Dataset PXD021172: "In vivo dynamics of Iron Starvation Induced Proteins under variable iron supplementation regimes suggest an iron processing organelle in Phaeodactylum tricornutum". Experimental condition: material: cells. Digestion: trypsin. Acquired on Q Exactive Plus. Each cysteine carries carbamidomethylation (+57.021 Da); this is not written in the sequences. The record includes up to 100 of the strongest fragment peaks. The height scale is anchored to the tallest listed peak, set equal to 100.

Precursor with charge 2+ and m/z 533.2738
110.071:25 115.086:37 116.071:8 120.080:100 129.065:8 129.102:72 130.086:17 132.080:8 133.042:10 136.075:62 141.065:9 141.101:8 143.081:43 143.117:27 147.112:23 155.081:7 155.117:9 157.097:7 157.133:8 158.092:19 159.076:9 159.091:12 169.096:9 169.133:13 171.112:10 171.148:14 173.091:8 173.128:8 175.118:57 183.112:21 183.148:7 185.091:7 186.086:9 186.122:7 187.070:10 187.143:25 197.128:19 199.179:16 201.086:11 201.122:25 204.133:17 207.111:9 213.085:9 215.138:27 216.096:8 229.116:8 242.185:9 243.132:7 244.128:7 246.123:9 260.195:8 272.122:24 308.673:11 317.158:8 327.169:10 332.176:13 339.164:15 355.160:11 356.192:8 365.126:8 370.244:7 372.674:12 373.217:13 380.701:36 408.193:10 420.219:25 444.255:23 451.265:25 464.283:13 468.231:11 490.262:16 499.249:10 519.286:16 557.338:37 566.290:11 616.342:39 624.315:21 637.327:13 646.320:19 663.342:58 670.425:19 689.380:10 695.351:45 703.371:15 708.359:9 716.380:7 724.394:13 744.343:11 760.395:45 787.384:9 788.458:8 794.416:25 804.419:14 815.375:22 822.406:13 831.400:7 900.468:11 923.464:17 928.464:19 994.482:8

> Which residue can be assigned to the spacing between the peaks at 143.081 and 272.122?
Subtraction gives 129.041, which matches the residue mass of glutamate (E) (129.043).

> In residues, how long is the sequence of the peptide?
The peptide is 10 residues long.

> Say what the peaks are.
147.112 -> y1+ +K; 260.195 -> y2+ +L; 464.283 -> y4+ +GF; 624.315 -> y5+ +C; 695.351 -> y6+ +A; 794.416 -> y7+ +V; 923.464 -> y8+ +E; 143.081 -> b2+ +AA; 272.122 -> b3+ +E; 129.102 -> y1-H2O+; 130.086 -> y1-NH3+; 242.185 -> y2-H2O+; 115.086 -> a2+; 244.128 -> a3+; 365.126 -> internal CGF; 120.080 -> immonium F; 133.042 -> immonium C(cam)

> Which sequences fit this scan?
AAEVACGFLK
ID confidence: 99%